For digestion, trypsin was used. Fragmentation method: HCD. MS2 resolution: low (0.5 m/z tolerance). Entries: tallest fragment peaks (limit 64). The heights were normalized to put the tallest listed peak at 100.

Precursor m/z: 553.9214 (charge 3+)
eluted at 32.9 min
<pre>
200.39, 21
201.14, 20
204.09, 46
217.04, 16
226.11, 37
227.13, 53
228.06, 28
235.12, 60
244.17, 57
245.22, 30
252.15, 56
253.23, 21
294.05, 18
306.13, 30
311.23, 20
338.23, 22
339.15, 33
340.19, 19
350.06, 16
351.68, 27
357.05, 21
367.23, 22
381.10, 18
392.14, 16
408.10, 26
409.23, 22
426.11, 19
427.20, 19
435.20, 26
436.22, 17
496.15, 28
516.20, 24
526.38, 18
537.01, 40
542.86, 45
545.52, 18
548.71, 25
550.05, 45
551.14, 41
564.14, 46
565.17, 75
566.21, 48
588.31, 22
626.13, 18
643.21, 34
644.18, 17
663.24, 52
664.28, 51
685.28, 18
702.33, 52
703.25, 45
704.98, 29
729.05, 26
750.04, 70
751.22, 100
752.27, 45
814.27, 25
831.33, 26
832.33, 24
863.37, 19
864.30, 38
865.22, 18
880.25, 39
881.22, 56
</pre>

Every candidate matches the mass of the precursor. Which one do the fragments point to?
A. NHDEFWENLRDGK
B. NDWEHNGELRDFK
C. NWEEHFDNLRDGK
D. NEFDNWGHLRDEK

Option: A; peptide: NHDEFWENLRDGK.

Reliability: almost certain
Peak identities:
204.09	y2
235.12	y6^3 or b2-NH3
252.15	b2
339.15	a3
350.06	b3-NH3
351.68	y6^2
367.23	b3
496.15	b4
516.20	y12^3
537.01	b8^2
588.31	y5
626.13	b5-NH3
643.21	b5
644.18	b5+i
702.33	y6
704.98	y11^2
729.05	b11^2
831.33	y7